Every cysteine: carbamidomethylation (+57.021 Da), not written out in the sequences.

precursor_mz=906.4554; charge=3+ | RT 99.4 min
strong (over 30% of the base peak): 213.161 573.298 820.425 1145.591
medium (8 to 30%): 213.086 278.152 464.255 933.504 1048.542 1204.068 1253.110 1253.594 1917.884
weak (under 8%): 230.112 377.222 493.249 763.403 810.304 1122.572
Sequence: LVVGATMKPGDWSETPDLGGLESVMK
Chance of being right: 0.90
Could also be: -
Modifications: none
Molecular formula: C119H193N29O39S2
Precursor error: -0.3 ppm
Share of listed intensity explained: 89%
Source protein: Glycine oxidase (thiO, O31616)
Location: 255-280
Species: Bacillus subtilis
Residues whose order the peaks leave open: L1-V2, V3-K8, P9-T15, G20-E22, M25-K26
What each peak is: 213.086 -> int PD, 213.161 -> b2, 230.112 -> int GAT, 278.152 -> y2, 377.222 -> y3, 464.255 -> y4, 573.298 -> y11++, 763.403 -> y7, 820.425 -> y8, 933.504 -> y9, 1048.542 -> y10, 1145.591 -> y11, 1253.110 -> y24++, 1917.884 -> y18

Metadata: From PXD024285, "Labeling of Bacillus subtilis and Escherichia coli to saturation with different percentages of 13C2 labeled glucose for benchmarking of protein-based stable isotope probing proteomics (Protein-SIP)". The study covers Escherichia coli and Bacillus subtilis subsp. subtilis 6051-HGW. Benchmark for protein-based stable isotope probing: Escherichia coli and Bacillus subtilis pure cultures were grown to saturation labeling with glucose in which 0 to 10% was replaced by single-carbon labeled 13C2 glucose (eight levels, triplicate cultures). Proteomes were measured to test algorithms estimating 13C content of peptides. Sample conditions: strain: ATCC 6051; material: cells; medium: Bacillus minimal medium with glucose; treatment: glucose-2-13C labeling; dose: 0% 13C2 glucose (natural abundance). The proteins underwent trypsin digestion. MS instrument: Q Exactive Plus | fragmentation: HCD.